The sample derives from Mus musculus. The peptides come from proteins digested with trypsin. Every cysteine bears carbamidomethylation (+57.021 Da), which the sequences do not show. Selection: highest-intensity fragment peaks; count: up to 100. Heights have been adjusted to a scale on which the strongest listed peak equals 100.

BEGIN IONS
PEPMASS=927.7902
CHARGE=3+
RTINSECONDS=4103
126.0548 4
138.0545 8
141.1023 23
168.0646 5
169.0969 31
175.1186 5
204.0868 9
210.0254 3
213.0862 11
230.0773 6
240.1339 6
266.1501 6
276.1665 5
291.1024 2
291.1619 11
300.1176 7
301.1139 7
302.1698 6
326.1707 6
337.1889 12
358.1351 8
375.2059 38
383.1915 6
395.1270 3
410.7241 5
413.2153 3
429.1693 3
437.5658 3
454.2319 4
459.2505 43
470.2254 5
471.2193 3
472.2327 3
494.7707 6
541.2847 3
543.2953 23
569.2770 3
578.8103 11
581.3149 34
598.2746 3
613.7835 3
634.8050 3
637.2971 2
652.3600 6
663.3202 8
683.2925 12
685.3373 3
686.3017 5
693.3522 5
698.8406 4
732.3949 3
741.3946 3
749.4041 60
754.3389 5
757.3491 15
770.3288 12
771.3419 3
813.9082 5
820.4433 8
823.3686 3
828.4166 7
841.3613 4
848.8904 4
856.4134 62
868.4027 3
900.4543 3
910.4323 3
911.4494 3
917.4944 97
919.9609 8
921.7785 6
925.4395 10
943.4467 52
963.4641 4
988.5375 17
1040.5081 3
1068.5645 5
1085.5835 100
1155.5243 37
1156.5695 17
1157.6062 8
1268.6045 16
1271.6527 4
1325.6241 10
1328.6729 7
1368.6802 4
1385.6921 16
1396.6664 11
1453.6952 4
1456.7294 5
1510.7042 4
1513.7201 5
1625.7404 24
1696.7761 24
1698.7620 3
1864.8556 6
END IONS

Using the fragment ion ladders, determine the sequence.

Precursor m/z 927.7902 at 3+ works out to 2780.349 Da neutral mass.

The y ladder begins at 19.018 (water plus a proton) and is read from the C-terminus:
y1 175.1186: +156.1008 = R
y2 276.1665: +101.0479 = T
y(n) 581.3149: +305.1484 = a gap, left open
y(n) 652.3600: +71.0451 = A
y(n) 749.4041: +97.0441 = P
y(n) 820.4433: +71.0392 = A
y(n) 917.4944: +97.0511 = P
y(n) 988.5375: +71.0431 = A
y(n) 1085.5835: +97.0460 = P
y(n) 1271.6527: +186.0692 = perhaps W, or A + D, or E + G (order unknown)
y(n) 1328.6729: +57.0202 = G
y(n) 1385.6921: +57.0192 = G
y(n) 1456.7294: +71.0373 = A
The gap from the last y ion to the whole peptide (MH+) is 1324.63, which corresponds to a gap, left open

With a proton (1.007) as the starting point, the b ladder from the N-terminus reads:
b(n) 686.3017: +685.2944 = a gap, left open
b(n) 757.3491: +71.0474 = A
b(n) 856.4134: +99.0643 = V
b(n) 943.4467: +87.0333 = S
b(n) 1040.5081: +97.0614 = P
b(n) 1155.5243: +115.0162 = D
b(n) 1268.6045: +113.0802 = L/I
b(n) 1325.6241: +57.0196 = G
b(n) 1396.6664: +71.0423 = A
b(n) 1453.6952: +57.0288 = G
b(n) 1510.7042: +57.0090 = G
b(n) 1625.7404: +115.0362 = D
b(n) 1696.7761: +71.0357 = A
b(n) 1864.8556: +168.0795 = perhaps A + P (order unknown)

From these steps alone: [685.2944 Da]AVSPDLGAGGDAPAPAPA[305.1484 Da]TR. Leu and Ile weigh the same, so both are written L.

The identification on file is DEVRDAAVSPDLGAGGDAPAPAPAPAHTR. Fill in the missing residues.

685.2944: DEVRDA, 685.303 by calculation
305.1484: PAH, 305.149 by calculation
Peptide mass: 2780.348 Da (calculated).

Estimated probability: 99%
Explained peaks:
int. AP-CO 141.1023
int. AP 169.0969
y1 175.1186
int. PD 213.0862
int. GGD 230.0773
int. APA 240.1339
int. PAP 266.1501
y2 276.1665
y5++ 291.1619
int. SPD 300.1176
int. AGGD 301.1139
int. PDL 326.1707
int. APAP 337.1889
y7++ 375.2059
int. PDLG 383.1915
y8++ 410.7241
int. PDLGA 454.2319
y9++ 459.2505
b9++ 472.2327
y10++ 494.7707
y11++ 543.2953
y12++ 578.8103
y5 581.3149
b12++ 634.8050
y6 652.3600
b13++ 663.3202
b6 686.3017
y15++ 693.3522
b14++ 698.8406
y7 749.4041
b7 757.3491
y8 820.4433
a8 828.4166
b18++ 848.8904
b8 856.4134
y20-NH3++ 911.4494
y9 917.4944
y20++ 919.9609
p-H2O+++ 921.7785
b9-H2O 925.4395
b9 943.4467
y21++ 963.4641
y10 988.5375
b10 1040.5081
y11-NH3 1068.5645
y11 1085.5835
b11 1155.5243
b12 1268.6045
y13 1271.6527
b13 1325.6241
y14 1328.6729
y15-NH3 1368.6802
y15 1385.6921
b14 1396.6664
b15 1453.6952
y16 1456.7294
b16 1510.7042
b17 1625.7404
b18 1696.7761
b20 1864.8556